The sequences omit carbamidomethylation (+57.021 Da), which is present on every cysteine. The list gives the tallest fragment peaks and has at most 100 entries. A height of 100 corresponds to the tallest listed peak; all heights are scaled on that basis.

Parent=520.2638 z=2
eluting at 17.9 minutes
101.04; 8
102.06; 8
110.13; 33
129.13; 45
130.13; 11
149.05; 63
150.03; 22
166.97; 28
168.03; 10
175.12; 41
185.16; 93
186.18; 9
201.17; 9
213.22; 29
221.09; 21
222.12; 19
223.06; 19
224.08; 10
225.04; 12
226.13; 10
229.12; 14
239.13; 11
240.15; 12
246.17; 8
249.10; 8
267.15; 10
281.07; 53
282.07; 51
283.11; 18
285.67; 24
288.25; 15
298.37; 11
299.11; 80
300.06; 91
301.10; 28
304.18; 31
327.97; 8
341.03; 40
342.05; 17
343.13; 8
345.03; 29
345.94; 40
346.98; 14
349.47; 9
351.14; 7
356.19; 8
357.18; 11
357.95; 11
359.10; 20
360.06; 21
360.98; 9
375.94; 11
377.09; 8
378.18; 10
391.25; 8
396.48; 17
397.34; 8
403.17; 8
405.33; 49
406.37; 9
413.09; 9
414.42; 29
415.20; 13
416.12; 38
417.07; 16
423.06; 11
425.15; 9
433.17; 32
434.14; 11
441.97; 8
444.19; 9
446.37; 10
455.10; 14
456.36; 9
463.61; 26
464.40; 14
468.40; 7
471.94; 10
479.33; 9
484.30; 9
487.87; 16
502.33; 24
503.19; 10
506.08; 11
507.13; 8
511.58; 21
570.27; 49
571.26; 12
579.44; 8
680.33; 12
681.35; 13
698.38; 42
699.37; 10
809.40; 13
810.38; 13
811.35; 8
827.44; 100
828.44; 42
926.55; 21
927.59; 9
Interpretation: LVEQHEER
Posterior probability: 99%
PTMs: none; Calculated monoisotopic mass: 1038.5094 Da; Precursor mass error: +3.5 ppm; Bond coverage: 7 of 7; From protein: Uncharacterized protein (Tb07.27E10.650, Q57ZF6); Position in protein: 111-118; Taxon: Trypanosoma brucei; Precursor neutral mass: 1038.513 Da
Labelled peaks: y6 = 827.44; a2 = 185.16; y4 = 570.27; y5 = 698.38; y6+i = 828.44; y1 = 175.12; imm. H = 110.13; y3 = 433.17; y2 = 304.18; b2 = 213.22; y4^2 = 285.67; y7 = 926.55; y6-H2O = 809.40; y5-NH3 = 681.35; y4+i = 571.26; y5-H2O = 680.33; y3+i = 434.14; y5+i = 699.37; y7+i = 927.59

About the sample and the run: The sample is from Trypanosoma brucei. Biotin labelling (100 µM, 20 min), mitochondrial isolation, streptavidin bead pulldown, SDS-aided on-bead precipitation and trypsin digestion; nano-LC on a 65 cm CSH C18 column, Orbitrap Fusion Lumos, DDA with HCD and ion trap MS2. Sample conditions: strain: procyclic form 29-13; material: mitochondrial extract; extract: streptavidin pulldown of biotinylated proteins; genotype: RESC8-TurboID, RESC14 RNAi. Digestion was done with trypsin. Spectra were acquired by HCD fragmentation; the instrument was Orbitrap Fusion Lumos. Fragment m/z values are accurate only to about 0.5.